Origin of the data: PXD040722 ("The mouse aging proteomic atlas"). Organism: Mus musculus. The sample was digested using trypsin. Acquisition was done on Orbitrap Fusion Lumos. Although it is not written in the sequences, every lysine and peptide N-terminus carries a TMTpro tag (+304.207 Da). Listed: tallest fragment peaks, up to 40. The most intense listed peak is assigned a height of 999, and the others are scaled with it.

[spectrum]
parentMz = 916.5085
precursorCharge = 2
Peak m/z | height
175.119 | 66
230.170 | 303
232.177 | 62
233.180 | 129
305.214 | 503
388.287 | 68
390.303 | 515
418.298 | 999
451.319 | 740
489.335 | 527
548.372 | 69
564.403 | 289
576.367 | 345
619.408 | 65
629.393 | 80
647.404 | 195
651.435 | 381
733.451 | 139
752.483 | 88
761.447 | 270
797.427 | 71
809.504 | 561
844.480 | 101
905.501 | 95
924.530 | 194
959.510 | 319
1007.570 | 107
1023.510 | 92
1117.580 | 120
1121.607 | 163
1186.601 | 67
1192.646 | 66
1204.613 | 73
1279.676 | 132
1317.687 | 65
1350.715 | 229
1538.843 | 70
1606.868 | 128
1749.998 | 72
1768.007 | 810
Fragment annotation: 451.32 = y1 +K, 564.40 = y2 +L, 651.44 = y3 +S, 752.48 = y4 +T, 809.50 = y5 +G, 924.53 = y6 +D, 418.30 = b1 +I, 489.34 = b2 +A, 576.37 = b3 +S, 647.40 = b4 +A, 761.45 = b5 +N, 1023.51 = b7 +M(ox)D, 1007.57 = y7-CH4SO, 1121.61 = y8-CH4SO, 1192.65 = y9-CH4SO, 1279.68 = y10-CH4SO, 1350.72 = y11-CH4SO, 629.39 = b4-H2O, 844.48 = b6-CH4SO, 959.51 = b7-CH4SO, 1117.58 = b9-CH4SO, 1204.61 = b10-CH4SO, 1317.69 = b11-CH4SO, 390.30 = a1, 548.37 = a3, 619.41 = a4, 733.45 = a5, 305.21 = whole tag
Sequence: IASANM(ox)DGTSLK
Reliability: 0.99
Mods: oxidation on M6
Elemental formula: C65[13C]14H136N16[15N]4O26S
Calculated monoisotopic mass: 1831.0006 Da
Precursor error: +1.0 ppm
Backbone bonds with an ion: 11 of 11
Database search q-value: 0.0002
Protein: Low-density lipoprotein receptor-related protein 2 (Lrp2, A2ARV4)
Measured neutral mass: 1831.002 Da
Order not shown by the fragments: none